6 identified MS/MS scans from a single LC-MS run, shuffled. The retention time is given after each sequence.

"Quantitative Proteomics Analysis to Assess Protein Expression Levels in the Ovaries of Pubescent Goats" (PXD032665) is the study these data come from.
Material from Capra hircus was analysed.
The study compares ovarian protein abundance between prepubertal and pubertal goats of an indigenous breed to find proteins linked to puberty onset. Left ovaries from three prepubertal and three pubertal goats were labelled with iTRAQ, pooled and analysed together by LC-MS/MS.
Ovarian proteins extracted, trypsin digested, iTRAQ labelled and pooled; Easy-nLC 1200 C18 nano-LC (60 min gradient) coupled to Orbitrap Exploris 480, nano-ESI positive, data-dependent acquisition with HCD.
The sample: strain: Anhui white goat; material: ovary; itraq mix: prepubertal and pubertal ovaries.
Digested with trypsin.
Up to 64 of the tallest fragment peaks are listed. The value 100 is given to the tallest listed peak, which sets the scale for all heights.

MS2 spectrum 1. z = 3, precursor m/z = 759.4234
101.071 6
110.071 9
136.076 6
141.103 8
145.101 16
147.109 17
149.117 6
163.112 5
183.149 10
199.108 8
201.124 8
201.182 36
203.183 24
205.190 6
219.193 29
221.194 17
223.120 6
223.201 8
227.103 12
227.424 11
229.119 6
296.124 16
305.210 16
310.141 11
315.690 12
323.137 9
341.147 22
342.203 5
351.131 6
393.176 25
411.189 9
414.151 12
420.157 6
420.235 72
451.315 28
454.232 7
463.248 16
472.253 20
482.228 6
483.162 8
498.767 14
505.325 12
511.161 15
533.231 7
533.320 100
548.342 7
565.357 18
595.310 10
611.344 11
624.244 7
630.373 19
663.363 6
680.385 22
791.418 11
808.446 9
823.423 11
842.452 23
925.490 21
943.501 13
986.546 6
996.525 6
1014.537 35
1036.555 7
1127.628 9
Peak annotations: b2 at 533.320, b1 at 420.235, b7 at 1014.537, y1 at 451.315, b5 at 842.452, y3 at 680.385, b6-H2O at 925.490, b3 at 630.373, y2 at 565.357, intact tag at 305.210, b6 at 943.501, a2 at 505.325, int. PPD at 310.141, y4-NH3 at 791.418, int. PPDTAL at 595.310, b8 at 1127.628, y4 at 808.446, int. LD-CO at 201.124, y6 at 1036.555, b7-H2O at 996.525, immonium Q at 101.071, int. LD at 229.119, a7 at 986.546, y3-NH3 at 663.363, int. LLD at 342.203
Interpretation: (itraq8)-DLPPDTALLDLQN(deam)NK(itraq8) (prob. 0.98)
Retention time: 49.6 min

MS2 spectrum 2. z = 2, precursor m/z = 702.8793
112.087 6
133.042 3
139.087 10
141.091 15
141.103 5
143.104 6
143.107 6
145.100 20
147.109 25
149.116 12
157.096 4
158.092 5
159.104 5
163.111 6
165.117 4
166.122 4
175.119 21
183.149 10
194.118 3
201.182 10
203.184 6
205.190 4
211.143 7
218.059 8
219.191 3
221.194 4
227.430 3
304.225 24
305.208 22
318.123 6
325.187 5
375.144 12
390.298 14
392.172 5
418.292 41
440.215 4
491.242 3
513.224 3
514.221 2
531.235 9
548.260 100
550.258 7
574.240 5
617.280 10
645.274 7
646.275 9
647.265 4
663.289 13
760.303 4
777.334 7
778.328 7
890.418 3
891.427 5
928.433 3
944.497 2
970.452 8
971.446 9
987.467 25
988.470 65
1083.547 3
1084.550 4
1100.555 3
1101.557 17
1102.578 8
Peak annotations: y5 at 548.260, b1 at 418.292, y9 at 987.467, y1 at 175.119, a1 at 390.298, y6 at 663.289, y3-NH3 at 375.144, y5-NH3 at 531.235, y9-NH3 at 970.452, y7 at 777.334, y2-NH3 at 318.123, immonium R-NH3 at 112.087, int. PLN at 325.187, y3 at 392.172, y1-NH3 at 158.092, int. PLNN(deam) at 440.215, y7-NH3 at 760.303, y8 at 890.418, y4 at 491.242, immonium C(cam) at 133.042
Interpretation: (itraq8)-IPLNN(deam)GVGC(cam)R (prob. 0.99)
Retention time: 36.2 min

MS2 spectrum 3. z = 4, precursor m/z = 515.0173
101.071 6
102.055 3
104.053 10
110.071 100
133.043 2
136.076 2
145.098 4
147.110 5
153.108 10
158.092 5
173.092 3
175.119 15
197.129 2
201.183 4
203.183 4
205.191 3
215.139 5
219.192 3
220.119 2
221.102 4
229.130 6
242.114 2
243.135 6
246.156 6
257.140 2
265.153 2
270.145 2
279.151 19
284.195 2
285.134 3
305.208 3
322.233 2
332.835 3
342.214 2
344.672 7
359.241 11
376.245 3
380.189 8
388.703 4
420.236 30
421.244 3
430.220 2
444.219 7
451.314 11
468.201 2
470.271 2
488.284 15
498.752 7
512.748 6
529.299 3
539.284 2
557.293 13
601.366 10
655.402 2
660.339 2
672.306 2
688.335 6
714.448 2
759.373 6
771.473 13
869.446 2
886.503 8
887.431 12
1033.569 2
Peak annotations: immonium H at 110.071, b1 at 420.236, b2²⁺ at 279.151, y1 at 175.119, y4 at 488.284, y7 at 771.473, b2 at 557.293, b5 at 887.431, y3 at 359.241, y5 at 601.366, immonium M at 104.053, y8 at 886.503, b4²⁺ at 380.189, b3²⁺ at 344.672, b5²⁺ at 444.219, b4 at 759.373, b6²⁺ at 512.748, immonium Q at 101.071, y2 at 246.156, int. LE at 243.135, b3 at 688.335, y2-NH3 at 229.130, int. LE-CO at 215.139, y1-NH3 at 158.092, immonium E at 102.055, a2 at 529.299, int. HF at 285.134, b9²⁺ at 672.306, y9 at 1033.569, b2-H2O²⁺ at 270.145, int. HMAQ at 468.201, y3-NH3 at 342.214, b2-H2O at 539.284, int. HF-CO at 257.140, a3 at 660.339, y6 at 714.448, int. GLL at 284.195, y4-H2O at 470.271
Interpretation: (itraq8)-DHMAQHFN(deam)GLLEIAR (prob. 0.99)
Retention time: 41.0 min

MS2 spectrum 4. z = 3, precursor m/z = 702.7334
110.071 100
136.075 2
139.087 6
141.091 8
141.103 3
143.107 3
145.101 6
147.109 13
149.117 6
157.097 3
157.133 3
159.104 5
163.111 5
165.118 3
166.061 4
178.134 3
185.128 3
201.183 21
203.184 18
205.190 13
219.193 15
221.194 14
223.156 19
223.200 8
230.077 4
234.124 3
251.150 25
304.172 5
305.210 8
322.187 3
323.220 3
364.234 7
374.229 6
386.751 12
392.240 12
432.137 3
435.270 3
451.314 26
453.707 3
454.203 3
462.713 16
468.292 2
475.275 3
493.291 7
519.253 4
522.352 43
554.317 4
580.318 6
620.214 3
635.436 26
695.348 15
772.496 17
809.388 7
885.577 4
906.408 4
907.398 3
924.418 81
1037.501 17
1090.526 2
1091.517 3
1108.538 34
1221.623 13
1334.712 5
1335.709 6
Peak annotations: immonium H at 110.071, b6 at 924.418, y2 at 522.352, b8 at 1108.538, y1 at 451.314, y3 at 635.436, int. LH at 251.150, int. LH-CO at 223.156, b7 at 1037.501, y4 at 772.496, b4 at 695.348, b9 at 1221.623, y4²⁺ at 386.751, b1 at 392.240, intact tag at 305.210, int. LLH at 364.234, b5 at 809.388, b2 at 493.291, b10+i at 1335.709, b3 at 580.318, b10 at 1334.712, y5 at 885.577, b6-H2O at 906.408, int. DN at 230.077, int. SDND at 432.137, b6-NH3 at 907.398, b2-H2O at 475.275, int. ALLH at 435.270, b8-NH3 at 1091.517, int. IA-CO at 157.133, int. IA at 185.128, int. HLA at 322.187, b8-H2O at 1090.526
Interpretation: (itraq8)-STSDNDIALLHLAK(itraq8) (prob. 0.99)
Retention time: 43.2 min

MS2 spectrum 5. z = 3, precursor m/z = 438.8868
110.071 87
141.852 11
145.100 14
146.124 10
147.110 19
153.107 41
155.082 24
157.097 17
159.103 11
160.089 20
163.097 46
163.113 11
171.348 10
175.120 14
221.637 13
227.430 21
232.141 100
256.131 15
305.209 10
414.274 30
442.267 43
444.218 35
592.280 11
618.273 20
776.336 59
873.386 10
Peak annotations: y2 at 232.141, immonium H at 110.071, y7 at 776.336, b1 at 442.267, y4 at 444.218, a1 at 414.274, int. PG at 155.082, y5 at 618.273, int. PGT at 256.131, y1 at 175.120, b1²⁺ at 221.637, y8 at 873.386
Interpretation: (itraq8)-HPGTC(pam)PDGR (prob. 0.90)
Retention time: 15.3 min

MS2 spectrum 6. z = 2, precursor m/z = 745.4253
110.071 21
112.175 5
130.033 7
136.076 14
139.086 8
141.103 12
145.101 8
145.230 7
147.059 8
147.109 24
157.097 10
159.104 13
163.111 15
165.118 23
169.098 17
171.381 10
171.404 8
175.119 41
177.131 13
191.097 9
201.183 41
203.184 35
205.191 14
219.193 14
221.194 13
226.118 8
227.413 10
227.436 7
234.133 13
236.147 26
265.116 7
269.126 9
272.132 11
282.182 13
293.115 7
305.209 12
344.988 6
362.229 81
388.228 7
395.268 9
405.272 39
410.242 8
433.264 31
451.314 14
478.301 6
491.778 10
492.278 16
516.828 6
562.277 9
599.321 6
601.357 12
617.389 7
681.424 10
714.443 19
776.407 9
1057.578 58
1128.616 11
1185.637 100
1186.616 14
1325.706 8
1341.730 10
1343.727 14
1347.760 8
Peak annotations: b1 at 362.229, y9 at 1057.578, y1 at 175.119, a2 at 405.272, b2 at 433.264, b5 at 714.443, int. PAL at 282.182, b4 at 601.357, intact tag at 305.209, y2-NH3 at 272.132, y10 at 1128.616, y4 at 562.277, y6 at 776.407, y3 at 388.228
Interpretation: (itraq8)-GAPALLTC(pam)VNR (prob. 0.90)
Retention time: 39.6 min